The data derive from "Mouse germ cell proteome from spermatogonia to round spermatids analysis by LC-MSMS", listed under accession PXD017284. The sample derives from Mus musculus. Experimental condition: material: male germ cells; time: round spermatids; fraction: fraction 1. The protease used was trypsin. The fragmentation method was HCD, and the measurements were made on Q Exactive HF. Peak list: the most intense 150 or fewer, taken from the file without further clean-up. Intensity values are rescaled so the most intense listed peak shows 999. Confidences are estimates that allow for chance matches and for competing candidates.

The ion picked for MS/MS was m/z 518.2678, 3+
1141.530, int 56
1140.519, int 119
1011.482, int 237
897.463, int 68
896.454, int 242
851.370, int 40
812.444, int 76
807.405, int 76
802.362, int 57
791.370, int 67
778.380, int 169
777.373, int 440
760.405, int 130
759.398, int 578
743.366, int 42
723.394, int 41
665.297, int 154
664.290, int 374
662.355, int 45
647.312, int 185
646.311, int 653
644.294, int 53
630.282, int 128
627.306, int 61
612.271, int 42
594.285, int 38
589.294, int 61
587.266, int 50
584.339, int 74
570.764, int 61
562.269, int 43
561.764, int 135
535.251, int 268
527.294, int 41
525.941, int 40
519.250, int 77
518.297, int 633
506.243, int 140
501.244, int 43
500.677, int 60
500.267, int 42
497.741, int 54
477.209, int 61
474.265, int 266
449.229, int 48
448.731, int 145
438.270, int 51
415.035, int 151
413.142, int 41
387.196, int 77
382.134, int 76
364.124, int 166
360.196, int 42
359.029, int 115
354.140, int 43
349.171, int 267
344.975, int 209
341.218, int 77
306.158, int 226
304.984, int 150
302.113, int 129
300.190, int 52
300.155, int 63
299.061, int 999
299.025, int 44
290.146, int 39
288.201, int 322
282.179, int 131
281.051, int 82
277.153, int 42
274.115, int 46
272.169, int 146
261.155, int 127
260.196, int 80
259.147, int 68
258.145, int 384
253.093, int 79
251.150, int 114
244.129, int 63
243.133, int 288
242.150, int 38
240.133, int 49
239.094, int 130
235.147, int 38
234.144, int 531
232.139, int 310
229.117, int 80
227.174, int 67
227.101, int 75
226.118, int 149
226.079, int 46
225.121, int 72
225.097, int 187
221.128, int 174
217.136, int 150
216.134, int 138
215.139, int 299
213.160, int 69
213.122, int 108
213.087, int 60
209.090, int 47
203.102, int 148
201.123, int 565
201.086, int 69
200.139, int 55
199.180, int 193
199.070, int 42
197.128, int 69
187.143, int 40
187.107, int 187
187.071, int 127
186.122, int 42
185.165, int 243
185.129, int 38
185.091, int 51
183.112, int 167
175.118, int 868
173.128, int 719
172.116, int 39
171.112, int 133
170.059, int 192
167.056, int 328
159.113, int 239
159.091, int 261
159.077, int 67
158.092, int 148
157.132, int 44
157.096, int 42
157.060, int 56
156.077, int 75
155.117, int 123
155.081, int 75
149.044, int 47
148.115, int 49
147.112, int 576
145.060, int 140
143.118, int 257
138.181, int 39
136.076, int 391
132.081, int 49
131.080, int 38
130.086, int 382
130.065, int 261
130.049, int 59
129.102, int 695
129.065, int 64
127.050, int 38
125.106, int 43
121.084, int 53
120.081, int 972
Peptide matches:
1) LSVIEN(deam)HLGDLEGR (0.99)
Chemical formula: C66H109N19O24 | Error: -5.0 ppm | Share of listed intensity explained: 30% | Bond coverage: 11 of 13 | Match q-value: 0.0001 | Source protein: Cilia- and flagella-associated protein 91 (Cfap91, Q8BRC6) | Position in protein: 560-573 | Organism: Mus musculus | Observed mass: 1551.782 Da | Residues the ladder does not order: L1-S2, L11-E12
Fragment ions: 175.118 is y1, 232.139 is y2, 474.265 is y4, 589.294 is y5, 646.311 is y6, 759.398 is y7, 896.454 is y8, 448.731 is y8^2+, 1011.482 is y9, 506.243 is y9^2+, 1140.519 is y10, 570.764 is y10^2+, 627.306 is y11^2+, 201.123 is b2, 300.190 is b3, 158.092 is y1-NH3, 561.764 is y10-H2O^2+, 183.112 is b2-H2O, 282.179 is b3-H2O, 777.373 is b7-NH3, 173.128 is a2, 300.155 is int. LEG, 364.124 is int. EN(deam)H-H2O, 382.134 is int. EN(deam)H, 449.229 is y8^2+ isotope, 562.269 is y10-H2O^2+ isotope, 647.312 is y6 isotope, 760.405 is y7 isotope, 778.380 is b7-NH3 isotope, 897.463 is y8 isotope, 1141.530 is y10 isotope